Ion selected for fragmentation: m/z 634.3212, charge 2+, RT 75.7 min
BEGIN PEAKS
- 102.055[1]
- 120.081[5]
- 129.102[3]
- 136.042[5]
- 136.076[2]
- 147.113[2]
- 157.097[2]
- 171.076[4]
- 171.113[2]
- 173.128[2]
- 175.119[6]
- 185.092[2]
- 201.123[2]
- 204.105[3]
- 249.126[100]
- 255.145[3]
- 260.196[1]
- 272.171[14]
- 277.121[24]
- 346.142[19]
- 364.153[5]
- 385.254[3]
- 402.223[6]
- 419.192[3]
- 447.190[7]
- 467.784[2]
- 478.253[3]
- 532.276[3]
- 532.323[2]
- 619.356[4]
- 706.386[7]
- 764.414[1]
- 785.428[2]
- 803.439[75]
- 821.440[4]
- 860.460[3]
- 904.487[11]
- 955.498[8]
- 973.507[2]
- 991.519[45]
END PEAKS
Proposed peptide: M[Dioxidation]ISTPSSFIPR
Certainty: good, 85%
Error: +0.0 ppm
Protein match: Vitellogenin (AWC38_SpisGene2954, A0A2B4SSW5)
Species: Stylophora pistillata
Order not fixed by the main ion series: M1-I2
Ion assignments:
ion	m/z
Imm-F	120.081
a1	136.042
PS-CO internal	157.097
IS-CO internal	173.128
y1	175.119
PS internal	185.092
IS internal	201.123
a2	249.126
y2-NH3	255.145
y2	272.171
b2	277.121
b3-H2O	346.142
b3	364.153
y3	385.254
y7 2+	402.223
PSSF internal	419.192
b4-H2O	447.190
PSSFI internal	532.276
y4	532.323
y5	619.356
y6	706.386
y7-H2O	785.428
y7	803.439
y8	904.487
y9-H2O	973.507
y9	991.519

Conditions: The sample comes from Stylophora pistillata. Digestion: trypsin. These spectra were measured on Q Exactive HF.